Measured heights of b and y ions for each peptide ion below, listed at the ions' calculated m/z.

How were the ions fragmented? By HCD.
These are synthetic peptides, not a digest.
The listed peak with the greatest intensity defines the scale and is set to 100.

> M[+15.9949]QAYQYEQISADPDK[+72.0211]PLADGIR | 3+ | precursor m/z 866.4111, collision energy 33
[175.119, 55] y1;
[276.101, 18] b2;
[288.203, 8] y2;
[345.224, 58] y3;
[347.138, 20] b3;
[460.251, 10] y4;
[510.202, 13] b4;
[531.289, 14] y5;
[577.314, 22] y10++;
[638.260, 35] b5;
[741.425, 100] y7;
[801.324, 23] b6;
[930.366, 11] b7;
[941.541, 39] y8;
[980.487, 9] y17++;
[1056.568, 16] y9;
[1058.425, 12] b8;
[1153.621, 99] y10;
[1268.648, 12] y11;
[1339.685, 14] y12;
[1426.717, 17] y13

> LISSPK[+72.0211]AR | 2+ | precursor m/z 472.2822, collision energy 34
[175.119, 16] y1;
[227.175, 33] b2;
[246.156, 3] y2;
[314.207, 6] b3;
[315.682, 30] y5++;
[359.198, 6] y6++;
[446.272, 1] y3;
[630.357, 68] y5;
[717.389, 100] y6;
[830.473, 14] y7

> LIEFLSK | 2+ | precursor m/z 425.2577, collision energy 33
[147.113, 36] y1;
[227.175, 27] b2;
[234.145, 100] y2;
[356.218, 36] b3;
[494.297, 51] y4;
[503.286, 3] b4;
[623.340, 86] y5;
[736.424, 92] y6

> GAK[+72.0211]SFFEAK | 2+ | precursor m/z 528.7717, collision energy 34
[129.066, 16] b2;
[147.113, 19] y1;
[218.150, 41] y2;
[282.145, 3] b5++;
[329.182, 50] b3;
[347.193, 14] y3;
[416.214, 7] b4;
[464.742, 14] y7++;
[494.261, 25] y4;
[500.261, 2] y8++;
[641.329, 27] y5;
[710.351, 4] b6;
[728.361, 100] y6;
[928.477, 29] y7

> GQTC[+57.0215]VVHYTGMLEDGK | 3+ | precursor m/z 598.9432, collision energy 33
[147.113, 60] y1;
[186.087, 97] b2;
[204.134, 100] y2;
[287.135, 14] b3;
[319.161, 57] y3;
[448.204, 36] y4;
[552.251, 4] b10++;
[561.288, 40] y5;
[575.763, 63] y10++;
[625.298, 19] y11++;
[674.832, 16] y12++;
[692.328, 12] y6;
[749.350, 63] y7;
[754.847, 40] y13++;
[796.348, 11] b14++;
[805.371, 57] y14++;
[850.398, 88] y8;
[1013.461, 100] y9;
[1046.472, 5] b9;
[1150.520, 71] y10;
[1249.588, 30] y11;
[1348.657, 11] y12

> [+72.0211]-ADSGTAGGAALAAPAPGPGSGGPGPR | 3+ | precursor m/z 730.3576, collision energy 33
[175.119, 2] y1;
[272.172, 1] y2;
[391.201, 18] y9++;
[419.712, 5] y10++;
[426.246, 2] y4;
[468.238, 93] y11++;
[483.267, 2] y5;
[503.757, 5] y12++;
[540.289, 4] y6;
[552.283, 19] y13++;
[587.802, 8] y14++;
[627.321, 2] y7;
[684.342, 4] y8;
[781.395, 14] y9;
[838.417, 13] y10;
[935.469, 74] y11;
[944.432, 1] b11;
[1006.506, 9] y12;
[1103.559, 100] y13;
[1174.596, 17] y14;
[1245.633, 10] y15;
[1358.718, 2] y16;
[1429.755, 1] y17

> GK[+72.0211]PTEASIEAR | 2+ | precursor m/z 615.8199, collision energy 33
[175.119, 10] y1;
[246.156, 7] y2;
[258.145, 22] b2;
[355.198, 3] b3;
[375.199, 2] y3;
[487.251, 24] y9++;
[488.283, 2] y4;
[575.315, 5] y5;
[587.309, 1] y10++;
[646.352, 12] y6;
[743.357, 1] b7;
[775.394, 17] y7;
[876.442, 15] y8;
[973.495, 100] y9

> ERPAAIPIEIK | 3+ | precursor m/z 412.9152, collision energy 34
[147.113, 19] y1;
[260.197, 19] y2;
[286.151, 16] b2;
[300.192, 16] y5++;
[383.204, 8] b3;
[389.239, 12] y3;
[454.241, 18] b4;
[502.324, 13] y4;
[525.278, 100] b5;
[599.376, 35] y5;
[638.362, 7] b6

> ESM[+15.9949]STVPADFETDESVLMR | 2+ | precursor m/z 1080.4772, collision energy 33
[175.119, 22] y1;
[217.082, 12] b2;
[364.117, 6] b3;
[419.243, 9] y3;
[605.344, 13] y5;
[734.387, 31] y6;
[950.461, 6] y8;
[1081.451, 9] b10;
[1226.572, 19] y10;
[1341.599, 9] y11;
[1509.689, 100] y13

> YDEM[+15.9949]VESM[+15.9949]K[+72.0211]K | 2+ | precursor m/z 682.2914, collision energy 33
[147.113, 33] y1;
[279.098, 83] b2;
[347.229, 54] y2;
[405.207, 3] y6++;
[408.140, 53] b3;
[478.725, 5] y7++;
[494.264, 22] y3;
[543.246, 3] y8++;
[555.176, 33] b4;
[581.296, 84] y4;
[654.244, 3] b5;
[710.339, 100] y5;
[809.407, 90] y6;
[956.443, 26] y7;
[1085.485, 16] y8;
[1200.512, 25] y9